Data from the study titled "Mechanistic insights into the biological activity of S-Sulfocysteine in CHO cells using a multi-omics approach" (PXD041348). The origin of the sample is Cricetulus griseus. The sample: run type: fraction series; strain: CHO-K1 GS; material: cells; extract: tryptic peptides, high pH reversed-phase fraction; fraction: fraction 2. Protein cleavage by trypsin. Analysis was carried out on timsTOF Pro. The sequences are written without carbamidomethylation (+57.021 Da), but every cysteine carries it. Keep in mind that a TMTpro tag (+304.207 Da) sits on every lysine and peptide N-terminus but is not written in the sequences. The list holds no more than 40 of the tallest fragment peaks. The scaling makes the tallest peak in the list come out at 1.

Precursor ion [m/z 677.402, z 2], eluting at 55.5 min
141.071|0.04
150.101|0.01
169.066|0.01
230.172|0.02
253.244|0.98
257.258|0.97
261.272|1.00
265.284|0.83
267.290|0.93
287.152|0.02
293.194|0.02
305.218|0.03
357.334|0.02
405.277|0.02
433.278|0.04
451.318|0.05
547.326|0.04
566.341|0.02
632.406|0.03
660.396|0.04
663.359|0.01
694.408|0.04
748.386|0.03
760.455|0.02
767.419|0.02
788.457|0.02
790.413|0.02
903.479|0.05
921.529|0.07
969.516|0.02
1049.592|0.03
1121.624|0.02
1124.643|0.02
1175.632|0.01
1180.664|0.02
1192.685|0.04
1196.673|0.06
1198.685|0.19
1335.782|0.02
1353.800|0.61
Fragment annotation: 451.318 y1 +K; 566.341 y2 +D; 694.408 y3 +Q; 921.529 y6 +GGL; 433.278 b1 +Q; 547.326 b3 +GG; 660.396 b4 +L; 788.457 b5 +Q; 903.479 b6 +D; 405.277 a1; 632.406 a4; 1353.800 parent
Shortlist:
#1 QGGLQDK - uncertain